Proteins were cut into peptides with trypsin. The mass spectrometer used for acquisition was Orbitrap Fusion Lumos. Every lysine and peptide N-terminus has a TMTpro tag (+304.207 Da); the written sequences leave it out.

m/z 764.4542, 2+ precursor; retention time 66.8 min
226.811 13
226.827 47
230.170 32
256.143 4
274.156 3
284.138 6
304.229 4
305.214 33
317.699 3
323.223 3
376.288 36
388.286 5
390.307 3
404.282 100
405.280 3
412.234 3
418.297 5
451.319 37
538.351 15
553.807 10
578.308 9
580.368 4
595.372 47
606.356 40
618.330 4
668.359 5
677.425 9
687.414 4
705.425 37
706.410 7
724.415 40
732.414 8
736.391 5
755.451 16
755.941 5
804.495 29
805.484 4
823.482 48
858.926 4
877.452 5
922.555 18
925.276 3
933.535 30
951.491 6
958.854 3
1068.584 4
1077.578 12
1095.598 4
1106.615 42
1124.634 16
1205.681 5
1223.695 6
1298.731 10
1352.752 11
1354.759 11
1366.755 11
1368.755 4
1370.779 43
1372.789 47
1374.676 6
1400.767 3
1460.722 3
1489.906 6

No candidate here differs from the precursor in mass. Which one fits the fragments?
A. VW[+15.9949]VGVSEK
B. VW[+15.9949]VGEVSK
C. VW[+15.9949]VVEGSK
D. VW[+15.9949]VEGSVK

Choose C, VW[+15.9949]VVEGSK. Matched fragment ions of the b and y series: 9 for A, 9 for B, 13 for C and 8 for D.

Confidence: 90%
Ion assignments:
404.282 b1
823.482 y5
595.372 y3
1106.615 y7-18
606.356 b2
724.415 y4
451.319 y1
705.425 b3
376.288 a1
305.214 cleaved tag
933.535 b5
804.495 b4
922.555 y6
1124.634 y7
755.451 precursor-18^2
538.351 y2
1077.578 b7
553.807 y7-18^2
677.425 a3
706.410 y4-18
755.941 precursor-17^2
687.414 b3-18